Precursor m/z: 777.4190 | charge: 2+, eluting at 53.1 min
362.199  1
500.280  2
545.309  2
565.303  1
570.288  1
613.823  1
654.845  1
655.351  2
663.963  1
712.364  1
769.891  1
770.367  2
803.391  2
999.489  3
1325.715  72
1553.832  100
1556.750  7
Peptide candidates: {"LDPVIGREEEIQR": "90%"}
Modified residues: none
Monoisotopic mass: 1552.8209 Da
Mass error: +1.6 ppm
Matched intensity: 91%
Bond coverage: 4 of 12
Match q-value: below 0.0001
Measured neutral mass: 1552.823 Da
Order not shown by the fragments: L1-D2, P3-V4, I5-R7, E10-R13
Interpreted peaks: 1553.83 precursor; 1325.72 y11; 999.49 y8-NH3; 803.39 y6; 545.31 y4; 712.36 y12-NH3++; 565.30 y9++; 654.85 y11-NH3++

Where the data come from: Organism of origin: Schizosaccharomyces pombe 927. Experimental condition: material: mitochondria; extract: anti-cMyc immunoprecipitate. Digest: trypsin. The instrument used was timsTOF Pro.